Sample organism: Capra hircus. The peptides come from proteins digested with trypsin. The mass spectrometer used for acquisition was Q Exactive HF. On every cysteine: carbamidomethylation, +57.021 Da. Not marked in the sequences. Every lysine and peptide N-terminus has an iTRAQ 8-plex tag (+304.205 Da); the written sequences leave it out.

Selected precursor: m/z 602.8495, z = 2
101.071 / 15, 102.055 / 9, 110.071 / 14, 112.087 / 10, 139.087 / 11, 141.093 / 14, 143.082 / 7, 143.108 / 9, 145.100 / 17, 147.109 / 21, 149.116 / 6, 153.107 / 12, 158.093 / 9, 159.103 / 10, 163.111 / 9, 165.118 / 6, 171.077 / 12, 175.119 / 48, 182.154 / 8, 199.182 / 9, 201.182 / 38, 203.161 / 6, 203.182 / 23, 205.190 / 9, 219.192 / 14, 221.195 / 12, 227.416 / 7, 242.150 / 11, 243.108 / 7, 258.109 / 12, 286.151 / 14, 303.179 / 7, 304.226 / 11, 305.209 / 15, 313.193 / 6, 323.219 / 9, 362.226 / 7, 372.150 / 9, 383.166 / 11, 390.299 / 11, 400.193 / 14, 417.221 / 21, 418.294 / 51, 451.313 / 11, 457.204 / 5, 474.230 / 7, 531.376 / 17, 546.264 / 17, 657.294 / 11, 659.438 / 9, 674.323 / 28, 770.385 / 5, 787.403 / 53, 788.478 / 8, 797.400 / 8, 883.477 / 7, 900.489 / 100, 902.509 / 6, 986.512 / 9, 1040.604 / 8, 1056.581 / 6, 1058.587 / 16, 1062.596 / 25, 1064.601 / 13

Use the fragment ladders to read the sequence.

Taking the precursor at m/z 602.8495 with its charge of 2+, we get a neutral mass of 1203.684 Da.

y ladder, starting at 19.018 for water plus a proton, read from the C-terminus:
y1 175.119: +156.101 = R
y2 303.179: +128.060 = Q
y3 417.221: +114.042 = N
y4 546.264: +129.043 = E
y5 674.323: +128.059 = Q
y6 787.403: +113.080 = L/I
Difference between MH+ and the last y ion: 417.29 = L/I with the terminal +304.21

b series, read from the N-terminus, starting from a proton (1.007):
b1 418.294: +417.287 = L/I with the terminal +304.21
b2 531.376: +113.082 = L/I
b3 659.438: +128.062 = Q
b4 788.478: +129.040 = E
b5 902.509: +114.031 = N
Remainder from the last b ion to MH+ minus water: 284.17 = possibly Q + R (order not shown)

LLQENQR matches; calculated mass 1203.688 Da. The ladders do not distinguish L from I.

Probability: 0.99
Identified fragments:
175.119 y1 +R
303.179 y2 +Q
417.221 y3 +N
546.264 y4 +E
674.323 y5 +Q
787.403 y6 +L
418.294 b1 +L
531.376 b2 +L
659.438 b3 +Q
788.478 b4 +E
902.509 b5 +N
158.093 y1-NH3
286.151 y2-NH3
400.193 y3-NH3
657.294 y5-NH3
770.385 y6-NH3
390.299 a1
372.150 internal-QEN
101.071 imm(Q)
102.055 imm(E)
112.087 imm(R-NH3)